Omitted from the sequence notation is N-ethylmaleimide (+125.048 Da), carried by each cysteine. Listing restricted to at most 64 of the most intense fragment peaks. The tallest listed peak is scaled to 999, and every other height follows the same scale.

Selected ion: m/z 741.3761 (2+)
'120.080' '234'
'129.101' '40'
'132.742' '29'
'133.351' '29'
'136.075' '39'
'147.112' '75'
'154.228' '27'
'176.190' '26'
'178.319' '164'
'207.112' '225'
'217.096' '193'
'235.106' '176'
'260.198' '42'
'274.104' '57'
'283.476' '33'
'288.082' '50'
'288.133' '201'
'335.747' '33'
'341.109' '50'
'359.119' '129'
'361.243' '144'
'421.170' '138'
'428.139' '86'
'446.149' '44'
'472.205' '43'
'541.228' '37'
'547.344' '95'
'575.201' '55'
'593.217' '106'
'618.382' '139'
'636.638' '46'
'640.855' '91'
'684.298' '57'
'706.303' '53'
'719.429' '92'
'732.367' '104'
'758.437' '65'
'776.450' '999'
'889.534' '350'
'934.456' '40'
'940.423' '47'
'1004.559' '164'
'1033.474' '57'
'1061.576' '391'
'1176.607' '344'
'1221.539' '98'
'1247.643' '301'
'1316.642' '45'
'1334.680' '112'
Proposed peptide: FSADGDIGTASVTLK
Est. probability: 99%
Alternative assignments: none close
Calculated monoisotopic mass: 1480.7409 Da; Error: -2.2 ppm; Observed mass: 1480.738 Da; Residues whose order the peaks leave open: S11-V12
Assigned peaks: y8 776.450 | y11 1061.576 | y9 889.534 | y12 1176.607 | y13 1247.643 | imm(F) 120.080 | a2 207.112 | b3-H2O 288.133 | b2-H2O 217.096 | b2 235.106 | y10 1004.559 | y3 361.243 | y6 618.382 | b4 421.170 | internal-ADGD 359.119 | y14 1334.680 | b6 593.217 | p-H2O 2+ 732.367 | y5 547.344 | y7 719.429 | y1 147.112 | y8-H2O 758.437 | internal-SAD 274.104 | b6-H2O 575.201 | b7 706.303 | internal-DGD 288.082 | y2 260.198 | y1-H2O 129.101

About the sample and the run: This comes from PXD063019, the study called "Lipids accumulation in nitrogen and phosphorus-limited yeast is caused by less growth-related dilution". Species in the dataset: Yarrowia lipolytica and Rhodotorula toruloides. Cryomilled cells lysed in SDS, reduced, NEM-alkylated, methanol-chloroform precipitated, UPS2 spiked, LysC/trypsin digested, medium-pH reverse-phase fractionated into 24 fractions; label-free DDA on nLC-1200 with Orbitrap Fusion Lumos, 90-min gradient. Experimental condition: strain: IFO0880; material: cells; method: label-free data-dependent acquisition, Orbitrap Fusion Lumos. The digest was prepared with trypsin. Fragmentation was carried out by HCD.